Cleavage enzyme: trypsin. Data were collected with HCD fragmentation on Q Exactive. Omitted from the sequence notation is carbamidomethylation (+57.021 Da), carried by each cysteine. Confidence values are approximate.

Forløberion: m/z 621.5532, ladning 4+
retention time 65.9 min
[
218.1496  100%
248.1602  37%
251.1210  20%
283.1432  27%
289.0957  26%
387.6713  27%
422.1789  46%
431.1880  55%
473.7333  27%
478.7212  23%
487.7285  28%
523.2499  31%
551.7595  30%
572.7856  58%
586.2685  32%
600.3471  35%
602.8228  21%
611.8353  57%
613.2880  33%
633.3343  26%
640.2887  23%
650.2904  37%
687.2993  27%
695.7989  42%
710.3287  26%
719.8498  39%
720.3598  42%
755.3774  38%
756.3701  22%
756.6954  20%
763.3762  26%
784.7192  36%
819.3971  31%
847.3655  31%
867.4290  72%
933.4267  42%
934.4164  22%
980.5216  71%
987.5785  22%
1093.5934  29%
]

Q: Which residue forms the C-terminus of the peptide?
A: It is lysine (K).

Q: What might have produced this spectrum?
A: MFDRHSSLAGCQIINYRTDAK
Probability: 0.99

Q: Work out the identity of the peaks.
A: y2 +AK 218.1496, y7 867.4290, y8 +I 980.5216, y9 +I 1093.5934, y12++ +GCQ 719.8498, y13++ +A 755.3774, y20+++ 784.7192, b5 687.2993, b6++ +S 387.6713, b7++ +S 431.1880, b8++ +L 487.7285, b9++ +A 523.2499, b10++ +G 551.7595, b12++ +CQ 695.7989, y10-NH3++ 602.8228, b7-H2O++ 422.1789, b8-H2O++ 478.7212, a2 251.1210, int. CQ 289.0957

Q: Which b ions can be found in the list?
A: b5, b6, b7, b8, b9, b10 and b12.

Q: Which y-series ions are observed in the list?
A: y2, y7, y8, y9, y12, y13 and y20.